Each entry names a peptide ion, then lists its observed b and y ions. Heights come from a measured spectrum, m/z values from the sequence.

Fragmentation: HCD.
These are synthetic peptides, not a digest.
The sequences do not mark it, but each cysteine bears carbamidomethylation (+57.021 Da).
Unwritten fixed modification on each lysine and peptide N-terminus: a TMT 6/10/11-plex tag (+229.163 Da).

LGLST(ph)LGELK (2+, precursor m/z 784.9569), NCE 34
343.254 779 b1
376.276 799 y1
400.276 460 b2
489.360 599 y2
513.360 749 b3
600.392 460 b4
618.402 240 y3
675.424 829 y4
781.406 60 b5
788.508 999 y5
894.490 30 b6
951.511 70 b7
1056.554 50 y7
1080.554 90 b8
1193.638 70 b9
1226.660 90 y9

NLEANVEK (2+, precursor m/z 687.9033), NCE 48
344.213 999 b1
376.276 310 y1
457.297 280 b2
505.318 150 y2
586.340 470 b3
604.387 50 y3
657.377 160 b4
718.430 50 y4
771.420 230 b5
789.467 40 y5
870.488 20 b6
918.509 20 y6

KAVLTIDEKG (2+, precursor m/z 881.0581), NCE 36
433.297 430 y2
486.336 90 b5++
562.340 999 y3
587.428 739 b1
600.392 160 b7++
658.465 420 b2
677.367 220 y4
757.534 400 b3
790.451 110 y5
843.542 250 b9++
870.618 320 b4
891.498 270 y6
971.665 200 b5
1004.583 320 y7
1084.749 100 b6
1103.651 100 y8
1174.688 390 y9
1199.776 769 b7
1328.819 220 b8

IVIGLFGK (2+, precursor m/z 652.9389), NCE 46
343.254 999 b1
376.276 170 y1
433.297 320 y2
442.323 629 b2
555.407 170 b3
580.366 290 y3
612.428 330 b4
693.450 80 y4
725.512 90 b5
750.471 230 y5
863.555 120 y6
872.581 20 b6
962.624 70 y7

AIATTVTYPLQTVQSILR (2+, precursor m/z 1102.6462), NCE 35
175.119 220 y1
288.203 50 y2
301.207 899 b1
401.287 30 y3
414.291 769 b2
485.328 659 b3
488.319 60 y4
577.848 20 y10++
586.376 450 b4
616.378 50 y5
687.424 460 b5
715.446 60 y6
759.438 20 y13++
786.492 420 b6
816.494 110 y7
887.540 440 b7
944.552 90 y8
1050.603 260 b8
1057.636 70 y9
1154.689 999 y10
1260.740 60 b10
1317.753 390 y11
1388.799 40 b11
1418.800 759 y12
1489.846 20 b12
1517.869 340 y13
1618.916 370 y14
1719.964 380 y15
1791.001 480 y16
1904.085 220 y17

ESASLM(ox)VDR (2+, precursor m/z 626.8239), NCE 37
175.119 999 y1
290.146 50 y2
359.213 240 b1
389.214 60 y3
446.245 110 b2
517.282 130 b3
604.314 370 b4
717.398 400 b5
736.366 10 y6
807.403 10 y7
864.433 90 b6
894.435 40 y8
963.502 20 b7
1078.529 60 b8